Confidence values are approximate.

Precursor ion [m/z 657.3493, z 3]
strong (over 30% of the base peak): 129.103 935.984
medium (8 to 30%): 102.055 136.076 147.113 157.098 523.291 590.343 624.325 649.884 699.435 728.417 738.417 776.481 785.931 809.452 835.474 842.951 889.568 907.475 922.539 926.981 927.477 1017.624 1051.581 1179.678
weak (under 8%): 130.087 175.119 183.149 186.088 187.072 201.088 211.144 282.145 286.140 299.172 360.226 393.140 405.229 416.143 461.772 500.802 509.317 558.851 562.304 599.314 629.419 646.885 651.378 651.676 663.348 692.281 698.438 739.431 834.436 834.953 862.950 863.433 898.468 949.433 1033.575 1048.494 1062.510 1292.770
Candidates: {"VGENDYLKELASKYNVK": 0.99}
Matched intensity: 72% | Protein's organism: Methanococcus maripaludis | Precursor neutral mass: 1969.026 Da
Labelled peaks: 102.055 (imm(E)), 129.103 (a2), 130.087 (y1-NH3), 136.076 (imm(Y)), 147.113 (y1), 157.098 (b2), 187.072 (int GE), 286.140 (b3), 360.226 (y3), 393.140 (int NDY), 405.229 (y7 2+), 416.143 (int GEND), 461.772 (y8 2+), 523.291 (y4), 562.304 (y14 3+), 590.343 (y10 2+), 624.325 (y16 3+), 646.885 (y11 2+), 651.378 (y5), 651.676 (parent-NH3 3+), 728.417 (y12 2+), 738.417 (y6), 785.931 (y13 2+), 809.452 (y7), 834.436 (y14-NH3 2+), 842.951 (y14 2+), 898.468 (y15-H2O 2+), 907.475 (y15 2+), 922.539 (y8), 926.981 (y16-H2O 2+), 927.477 (y16-NH3 2+), 935.984 (y16 2+), 1033.575 (y9-H2O), 1048.494 (b9), 1051.581 (y9), 1179.678 (y10), 1292.770 (y11)

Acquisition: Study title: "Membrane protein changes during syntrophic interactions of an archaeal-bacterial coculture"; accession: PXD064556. Organisms in this study: Nitratidesulfovibrio vulgaris str. Hildenborough and Methanococcus maripaludis S2. Experimental condition: treatment: monoculture; material: whole cells; medium: CCMA medium, anaerobic, 37 °C; time: stationary phase. Protein cleavage by trypsin. Recorded with HCD fragmentation (instrument: Orbitrap Exploris 480).